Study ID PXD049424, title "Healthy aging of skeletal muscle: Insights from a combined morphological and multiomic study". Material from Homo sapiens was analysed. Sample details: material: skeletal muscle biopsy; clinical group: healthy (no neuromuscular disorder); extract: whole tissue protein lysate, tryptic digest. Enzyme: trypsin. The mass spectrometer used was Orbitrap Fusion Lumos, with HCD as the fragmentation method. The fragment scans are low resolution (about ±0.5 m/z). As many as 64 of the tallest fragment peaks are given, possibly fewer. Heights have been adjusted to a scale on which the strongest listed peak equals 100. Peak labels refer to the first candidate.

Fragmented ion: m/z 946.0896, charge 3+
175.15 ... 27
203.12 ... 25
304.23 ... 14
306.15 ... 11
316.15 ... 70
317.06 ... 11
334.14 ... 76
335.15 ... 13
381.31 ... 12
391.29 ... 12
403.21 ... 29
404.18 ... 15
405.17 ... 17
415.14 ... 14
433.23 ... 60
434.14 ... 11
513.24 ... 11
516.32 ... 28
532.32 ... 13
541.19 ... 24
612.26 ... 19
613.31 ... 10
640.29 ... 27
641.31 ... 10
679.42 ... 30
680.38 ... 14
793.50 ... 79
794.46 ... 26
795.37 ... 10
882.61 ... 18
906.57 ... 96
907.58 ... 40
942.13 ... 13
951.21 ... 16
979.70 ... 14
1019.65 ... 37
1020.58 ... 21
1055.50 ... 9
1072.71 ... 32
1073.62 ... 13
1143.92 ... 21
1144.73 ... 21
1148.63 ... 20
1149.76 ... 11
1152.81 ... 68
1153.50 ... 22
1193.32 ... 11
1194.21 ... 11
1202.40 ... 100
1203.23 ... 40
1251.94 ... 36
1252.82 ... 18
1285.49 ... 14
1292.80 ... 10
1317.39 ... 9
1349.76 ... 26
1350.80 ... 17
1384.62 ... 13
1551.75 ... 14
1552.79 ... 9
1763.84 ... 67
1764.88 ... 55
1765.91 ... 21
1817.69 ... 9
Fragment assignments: nothing assigned
Interpretation: no reliable match
Observed mass: 2835.247 Da